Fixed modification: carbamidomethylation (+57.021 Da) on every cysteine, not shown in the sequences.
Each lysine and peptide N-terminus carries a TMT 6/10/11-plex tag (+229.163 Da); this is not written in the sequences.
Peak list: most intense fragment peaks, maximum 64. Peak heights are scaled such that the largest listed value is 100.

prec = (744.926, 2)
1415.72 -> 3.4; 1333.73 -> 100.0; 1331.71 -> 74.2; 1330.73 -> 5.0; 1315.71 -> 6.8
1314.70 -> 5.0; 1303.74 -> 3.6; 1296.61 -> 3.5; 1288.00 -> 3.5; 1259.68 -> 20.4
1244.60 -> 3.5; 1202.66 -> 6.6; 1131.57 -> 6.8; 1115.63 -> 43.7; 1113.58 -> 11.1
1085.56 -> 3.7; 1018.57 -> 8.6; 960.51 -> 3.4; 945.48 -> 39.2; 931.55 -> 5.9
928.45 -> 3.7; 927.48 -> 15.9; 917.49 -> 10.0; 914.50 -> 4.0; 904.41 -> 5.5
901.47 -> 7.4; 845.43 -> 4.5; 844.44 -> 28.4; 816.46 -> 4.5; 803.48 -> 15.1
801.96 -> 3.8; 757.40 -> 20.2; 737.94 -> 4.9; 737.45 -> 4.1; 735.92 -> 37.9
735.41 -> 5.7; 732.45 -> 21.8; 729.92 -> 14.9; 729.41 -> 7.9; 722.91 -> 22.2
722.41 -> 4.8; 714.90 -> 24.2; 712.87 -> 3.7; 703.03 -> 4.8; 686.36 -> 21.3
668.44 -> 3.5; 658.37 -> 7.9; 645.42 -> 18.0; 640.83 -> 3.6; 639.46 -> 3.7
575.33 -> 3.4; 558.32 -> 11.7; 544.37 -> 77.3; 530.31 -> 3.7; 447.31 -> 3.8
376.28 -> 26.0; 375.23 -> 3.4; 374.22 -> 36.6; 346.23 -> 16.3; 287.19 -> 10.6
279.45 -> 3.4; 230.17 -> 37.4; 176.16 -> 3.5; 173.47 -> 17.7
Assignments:
376.28 y1+ +K
447.31 y2+ +A
544.37 y3+ +P
645.42 y4+ +T
732.45 y5+ +S
803.48 y6+ +A
931.55 y7+ +Q
1018.57 y8+ +S
1115.63 y9+ +P
1202.66 y10+ +S
287.19 b1+ +G
374.22 b2+ +S
558.32 b4+ +PS
686.36 b5+ +Q
757.40 b6+ +A
844.44 b7+ +S
945.48 b8+ +T
1113.58 b10+ +PA
927.48 b8-H2O+
928.45 b8-NH3+
346.23 a2+
658.37 a5+
729.41 a6+
917.49 a8+
735.92 parent-H2O++
230.17 whole tag
Proposed sequence: GSPSQASTPAK [99%]
Calculated monoisotopic mass: 1487.8350 Da; Share of listed intensity explained: 57%; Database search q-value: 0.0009; Protein match: Nuclear gene (Q39605); Stretches of unproven order: none

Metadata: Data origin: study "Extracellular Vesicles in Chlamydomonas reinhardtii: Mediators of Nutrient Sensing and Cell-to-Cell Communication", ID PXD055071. Organism of origin: Chlamydomonas reinhardtii. Sample conditions: material: extracellular vesicles from culture medium. The sample was digested using trypsin. MS2 spectra: HCD, acquired on Orbitrap Fusion.